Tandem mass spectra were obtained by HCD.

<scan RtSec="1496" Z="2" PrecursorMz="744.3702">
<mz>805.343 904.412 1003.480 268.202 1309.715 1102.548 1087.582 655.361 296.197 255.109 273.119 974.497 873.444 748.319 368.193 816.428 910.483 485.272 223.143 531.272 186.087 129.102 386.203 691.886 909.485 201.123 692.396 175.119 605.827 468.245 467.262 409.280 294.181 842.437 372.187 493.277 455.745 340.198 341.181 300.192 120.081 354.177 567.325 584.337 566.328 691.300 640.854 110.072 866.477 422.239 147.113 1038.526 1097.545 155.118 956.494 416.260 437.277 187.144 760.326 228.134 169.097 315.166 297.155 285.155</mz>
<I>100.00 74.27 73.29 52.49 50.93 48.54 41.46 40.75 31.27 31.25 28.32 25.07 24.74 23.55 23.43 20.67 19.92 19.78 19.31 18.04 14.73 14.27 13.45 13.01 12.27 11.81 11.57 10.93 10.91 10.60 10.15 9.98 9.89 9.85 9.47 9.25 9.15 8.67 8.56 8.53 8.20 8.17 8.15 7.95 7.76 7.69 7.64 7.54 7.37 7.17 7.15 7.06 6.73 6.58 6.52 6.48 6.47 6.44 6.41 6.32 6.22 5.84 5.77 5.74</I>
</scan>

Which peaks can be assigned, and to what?
175.119 = y_1+; 186.087 = b_2+; 201.123 = internal SI; 255.109 = b_3-H2O+; 273.119 = b_3+; 297.155 = internal NSI-H2O; 300.192 = internal SIV; 315.166 = internal NSI; 368.193 = b_4-H2O+; 386.203 = b_4+; 467.262 = b_5-H2O+; 468.245 = b_5-NH3+; 485.272 = b_5+; 531.272 = y_4+; 566.328 = b_6-H2O+; 584.337 = b_6+; 691.300 = y_5+; 748.319 = y_6+; 805.343 = y_7+; 904.412 = y_8+; 1003.480 = y_9+; 1102.548 = y_10+

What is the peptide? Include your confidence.
ANSIVVVGGC[+57.0215]PVC[+57.0215]R (90%)

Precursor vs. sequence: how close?
Against the calculated m/z of 744.3765, the error is -8.5 ppm.

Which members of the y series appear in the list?
y1, y4, y5, y6, y7, y8, y9 and y10.

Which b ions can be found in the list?
b2, b3, b4, b5 and b6.